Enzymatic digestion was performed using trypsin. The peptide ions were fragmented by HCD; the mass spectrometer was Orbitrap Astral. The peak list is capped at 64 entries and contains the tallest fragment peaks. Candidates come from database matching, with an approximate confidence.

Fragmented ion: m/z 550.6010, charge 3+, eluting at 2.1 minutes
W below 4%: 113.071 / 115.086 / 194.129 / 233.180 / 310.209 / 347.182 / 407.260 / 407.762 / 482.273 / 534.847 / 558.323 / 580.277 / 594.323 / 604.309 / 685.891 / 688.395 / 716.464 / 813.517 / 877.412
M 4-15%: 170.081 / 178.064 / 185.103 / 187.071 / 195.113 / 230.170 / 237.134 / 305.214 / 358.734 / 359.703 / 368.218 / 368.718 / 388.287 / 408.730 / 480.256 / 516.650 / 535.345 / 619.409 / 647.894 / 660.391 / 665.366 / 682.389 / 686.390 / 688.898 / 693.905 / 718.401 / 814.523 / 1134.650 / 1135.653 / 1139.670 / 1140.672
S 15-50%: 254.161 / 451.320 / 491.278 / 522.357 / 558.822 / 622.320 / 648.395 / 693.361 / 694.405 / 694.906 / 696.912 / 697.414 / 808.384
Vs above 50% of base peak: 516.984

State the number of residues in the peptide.
A total of 9 residues.

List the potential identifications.
  (tmtpro)-GEMADC(cam)C(cam)AK(tmtpro) 99%

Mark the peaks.
451.320	y1
522.357	y2
682.389	y3
491.278	b2
622.320	b3
693.361	b4
808.384	b5
665.366	y3-17
604.309	b3-18
594.323	a3
305.214	intact tag

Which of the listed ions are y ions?
y1, y2 and y3.

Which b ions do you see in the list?
b2, b3, b4 and b5.

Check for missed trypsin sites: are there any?
There are none.